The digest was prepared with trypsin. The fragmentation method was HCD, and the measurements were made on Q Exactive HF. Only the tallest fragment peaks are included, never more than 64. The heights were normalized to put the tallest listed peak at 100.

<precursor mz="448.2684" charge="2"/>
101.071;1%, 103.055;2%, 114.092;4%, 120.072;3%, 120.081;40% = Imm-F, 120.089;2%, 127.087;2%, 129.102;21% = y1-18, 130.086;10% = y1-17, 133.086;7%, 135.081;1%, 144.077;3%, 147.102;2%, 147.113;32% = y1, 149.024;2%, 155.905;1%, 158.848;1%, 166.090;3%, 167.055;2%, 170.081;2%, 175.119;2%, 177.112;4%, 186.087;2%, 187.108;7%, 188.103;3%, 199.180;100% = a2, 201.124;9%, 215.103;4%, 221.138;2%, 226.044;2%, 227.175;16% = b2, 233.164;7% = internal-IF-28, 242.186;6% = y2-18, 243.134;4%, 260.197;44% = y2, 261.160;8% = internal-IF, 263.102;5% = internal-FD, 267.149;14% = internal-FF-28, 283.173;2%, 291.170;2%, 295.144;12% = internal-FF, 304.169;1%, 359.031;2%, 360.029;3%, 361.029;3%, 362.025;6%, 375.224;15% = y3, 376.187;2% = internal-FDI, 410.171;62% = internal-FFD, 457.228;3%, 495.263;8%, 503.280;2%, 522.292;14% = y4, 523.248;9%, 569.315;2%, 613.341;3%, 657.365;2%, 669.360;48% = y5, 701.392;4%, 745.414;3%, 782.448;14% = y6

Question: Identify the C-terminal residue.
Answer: Residue: lysine (K).

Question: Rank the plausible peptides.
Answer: IIFFDIK, secure, 99%

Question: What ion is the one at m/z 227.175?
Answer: The signal at m/z 227.175 corresponds to b2, namely the first 2 residues (II), charge 1+.

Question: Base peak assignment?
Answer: Ion: a2. m/z: 199.180. Corresponds to the first 2 residues (II), charge 1+, minus CO.

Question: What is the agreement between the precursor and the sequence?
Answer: Since the calculated m/z is 448.2680, the error works out to +0.8 ppm.